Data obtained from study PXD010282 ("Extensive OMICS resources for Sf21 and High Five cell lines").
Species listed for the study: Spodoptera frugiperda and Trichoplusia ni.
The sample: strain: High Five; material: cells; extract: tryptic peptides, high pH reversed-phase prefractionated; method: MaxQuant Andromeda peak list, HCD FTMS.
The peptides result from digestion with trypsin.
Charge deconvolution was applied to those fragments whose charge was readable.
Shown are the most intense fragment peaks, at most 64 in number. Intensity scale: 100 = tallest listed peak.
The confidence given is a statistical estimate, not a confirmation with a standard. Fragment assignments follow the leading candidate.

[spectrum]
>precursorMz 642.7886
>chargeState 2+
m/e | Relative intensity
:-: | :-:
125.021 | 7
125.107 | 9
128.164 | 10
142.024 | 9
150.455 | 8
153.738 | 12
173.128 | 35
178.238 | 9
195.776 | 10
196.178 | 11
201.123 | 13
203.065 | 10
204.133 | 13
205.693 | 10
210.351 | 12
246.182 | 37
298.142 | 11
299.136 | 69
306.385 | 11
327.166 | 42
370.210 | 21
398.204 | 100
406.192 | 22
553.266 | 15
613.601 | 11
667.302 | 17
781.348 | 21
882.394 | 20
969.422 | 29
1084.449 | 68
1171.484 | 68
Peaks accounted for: [(1084.449, "y10"), (1171.484, "y11"), (173.128, "a2"), (969.422, "y9"), (406.192, "y4"), (781.348, "y7"), (882.394, "y8"), (667.302, "y6"), (553.266, "y5"), (201.123, "b2"), (204.133, "y2"), (298.142, "b3-H2O"), (203.065, "internal SD")]
Potential peptides:
* LSDSTNNFSDGK, 0.99
Error: -0.3 ppm
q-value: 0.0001
From protein: Uncharacterized protein LOC113493005 (LOC113493005, A0A7E5VE35)
Location: 68-79
Order not shown by the fragments: S9-D10, G11-K12